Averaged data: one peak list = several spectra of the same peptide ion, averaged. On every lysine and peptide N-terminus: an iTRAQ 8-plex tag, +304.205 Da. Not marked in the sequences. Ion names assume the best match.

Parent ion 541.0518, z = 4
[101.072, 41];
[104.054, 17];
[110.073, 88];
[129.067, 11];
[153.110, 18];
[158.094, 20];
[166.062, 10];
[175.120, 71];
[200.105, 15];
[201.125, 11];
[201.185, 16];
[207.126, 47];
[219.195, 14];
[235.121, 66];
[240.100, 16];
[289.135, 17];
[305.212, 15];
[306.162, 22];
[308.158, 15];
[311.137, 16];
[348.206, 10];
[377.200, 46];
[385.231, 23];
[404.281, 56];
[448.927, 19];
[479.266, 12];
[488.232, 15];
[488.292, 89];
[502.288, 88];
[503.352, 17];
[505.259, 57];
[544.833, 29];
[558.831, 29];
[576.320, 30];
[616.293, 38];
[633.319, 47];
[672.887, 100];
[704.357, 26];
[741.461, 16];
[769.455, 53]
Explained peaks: immonium Q (101.072) | immonium M (104.054) | immonium H (110.073) | y(1)-NH3+ (158.094) | y(1)+ (175.120) | AQ internal (200.105) | HP-CO internal (207.126) | HP internal (235.121) | y(2)-NH3+ (289.135) | whole tag (305.212) | y(2)+ (306.162) | PHI internal (348.206) | y(3)+ (377.200) | b(4)++ (385.231) | b(1)+ (404.281) | b(9)+++ (448.927) | HILD internal (479.266) | y(4)-NH3+ (488.232) | b(6)++ (502.288) | b(2)+ (503.352) | y(4)+ (505.259) | b(7)++ (558.831) | PHILD internal (576.320) | y(5)-NH3+ (616.293) | y(5)+ (633.319) | b(9)++ (672.887) | y(6)+ (704.357) | a(4)+ (741.461) | b(4)+ (769.455)
Match: VVEHPHILDIAQQAMR
P(correct): 99%
Alternatives: nothing close
PTMs: only the fixed ones
Elemental formula: C88[13C]7H157N28[15N]O26S
Explained intensity: 82%
Cleavages seen: 12 of 15
Taxon: Escherichia coli

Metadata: Sample species: Escherichia coli. Fragmentation method: HCD.